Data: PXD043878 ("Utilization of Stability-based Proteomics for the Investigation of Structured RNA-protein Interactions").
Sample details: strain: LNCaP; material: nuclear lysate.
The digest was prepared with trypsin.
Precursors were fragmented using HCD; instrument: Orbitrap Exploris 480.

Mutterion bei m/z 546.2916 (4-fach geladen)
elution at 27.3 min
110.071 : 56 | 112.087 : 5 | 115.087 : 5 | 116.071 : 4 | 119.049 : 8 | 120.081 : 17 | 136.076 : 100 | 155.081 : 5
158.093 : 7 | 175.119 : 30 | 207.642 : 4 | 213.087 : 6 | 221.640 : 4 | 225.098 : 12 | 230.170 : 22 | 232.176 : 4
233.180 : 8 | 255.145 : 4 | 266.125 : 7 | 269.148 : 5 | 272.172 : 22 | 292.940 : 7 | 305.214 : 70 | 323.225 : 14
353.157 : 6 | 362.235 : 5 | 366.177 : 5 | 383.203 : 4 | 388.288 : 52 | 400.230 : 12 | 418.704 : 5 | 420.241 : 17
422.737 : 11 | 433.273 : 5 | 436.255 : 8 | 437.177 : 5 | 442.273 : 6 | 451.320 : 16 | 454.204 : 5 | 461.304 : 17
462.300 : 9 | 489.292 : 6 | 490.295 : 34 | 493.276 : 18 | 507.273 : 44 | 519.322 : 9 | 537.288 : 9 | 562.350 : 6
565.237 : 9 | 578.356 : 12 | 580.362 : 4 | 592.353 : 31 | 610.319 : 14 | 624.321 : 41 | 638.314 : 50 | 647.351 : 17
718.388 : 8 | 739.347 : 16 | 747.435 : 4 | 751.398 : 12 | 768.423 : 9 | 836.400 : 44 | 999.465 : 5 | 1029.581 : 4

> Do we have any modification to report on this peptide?
Yes, the peptide carries a TMTpro tag on the N-terminus and a TMTpro tag on K5.

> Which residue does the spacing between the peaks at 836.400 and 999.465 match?
Observed 163.065, residue mass 163.063, matched to tyrosine (Y).

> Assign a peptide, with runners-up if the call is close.
(tmtpro)-DSMLK(tmtpro)YPDSHQPR
Posterior probability: 99%

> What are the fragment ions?
110.071 immonium H; 112.087 immonium R-NH3; 136.076 immonium Y; 158.093 y1-NH3; 175.119 y1; 213.087 internal-PD; 225.098 internal-SH; 255.145 y2-NH3; 266.125 internal-HQ; 269.148 y4²⁺; 272.172 y2; 305.214 tag ion; 353.157 internal-SHQ; 383.203 y3-NH3; 400.230 y3; 418.704 y7²⁺; 420.241 b1; 437.177 internal-PDSH; 507.273 b2; 537.288 y4; 565.237 internal-PDSHQ; 592.353 b5²⁺; 610.319 a3; 624.321 y5; 638.314 b3; 739.347 y6; 751.398 b4; 836.400 y7; 999.465 y8